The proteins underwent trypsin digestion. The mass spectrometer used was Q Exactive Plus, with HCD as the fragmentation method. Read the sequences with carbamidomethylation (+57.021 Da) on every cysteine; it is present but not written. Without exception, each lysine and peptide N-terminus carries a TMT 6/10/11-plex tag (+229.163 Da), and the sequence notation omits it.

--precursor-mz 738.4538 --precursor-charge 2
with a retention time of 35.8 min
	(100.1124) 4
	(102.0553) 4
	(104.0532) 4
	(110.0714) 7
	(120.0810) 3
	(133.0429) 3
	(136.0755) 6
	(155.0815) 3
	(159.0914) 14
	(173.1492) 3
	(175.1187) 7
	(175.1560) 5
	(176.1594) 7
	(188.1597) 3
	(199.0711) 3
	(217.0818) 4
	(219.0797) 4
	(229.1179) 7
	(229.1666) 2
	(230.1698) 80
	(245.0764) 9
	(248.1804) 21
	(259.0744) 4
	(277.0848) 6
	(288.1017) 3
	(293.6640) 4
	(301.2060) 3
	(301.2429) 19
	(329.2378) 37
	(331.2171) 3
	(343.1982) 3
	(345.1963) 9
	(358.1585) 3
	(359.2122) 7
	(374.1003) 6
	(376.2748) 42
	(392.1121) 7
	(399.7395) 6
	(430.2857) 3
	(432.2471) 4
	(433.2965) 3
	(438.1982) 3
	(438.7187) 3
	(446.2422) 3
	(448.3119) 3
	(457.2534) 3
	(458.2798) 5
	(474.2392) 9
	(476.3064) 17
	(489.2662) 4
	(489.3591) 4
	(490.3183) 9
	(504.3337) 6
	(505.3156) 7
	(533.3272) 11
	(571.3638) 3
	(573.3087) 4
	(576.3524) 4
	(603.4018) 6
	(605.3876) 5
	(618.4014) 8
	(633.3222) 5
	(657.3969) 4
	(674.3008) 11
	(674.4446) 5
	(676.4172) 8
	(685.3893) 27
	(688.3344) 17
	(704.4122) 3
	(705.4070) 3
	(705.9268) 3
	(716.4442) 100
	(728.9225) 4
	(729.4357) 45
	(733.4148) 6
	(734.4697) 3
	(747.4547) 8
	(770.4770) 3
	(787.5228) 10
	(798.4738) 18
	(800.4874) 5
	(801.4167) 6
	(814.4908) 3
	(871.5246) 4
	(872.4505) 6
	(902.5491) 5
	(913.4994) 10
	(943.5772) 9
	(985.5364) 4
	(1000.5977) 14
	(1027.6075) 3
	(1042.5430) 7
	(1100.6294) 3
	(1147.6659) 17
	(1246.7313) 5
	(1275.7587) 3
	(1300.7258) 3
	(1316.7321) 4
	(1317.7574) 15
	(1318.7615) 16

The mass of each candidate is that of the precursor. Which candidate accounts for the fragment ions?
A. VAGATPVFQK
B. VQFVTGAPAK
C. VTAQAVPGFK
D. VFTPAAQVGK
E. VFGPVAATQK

Candidate E. The matched b and y ions number 5 for A, 4 for B, 5 for C, 7 for D and 14 for E.

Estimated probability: 0.99
Peaks accounted for:
376.2748,y1
504.3337,y2
605.3876,y3
676.4172,y4
747.4547,y5
943.5772,y7
1000.5977,y8
1147.6659,y9
329.2378,b1
476.3064,b2
533.3272,b3
800.4874,b6
871.5246,b7
1100.6294,b9
301.2429,a1
448.3119,a2
343.1982,internal VAAT
120.0810,immonium F
230.1698,cleaved tag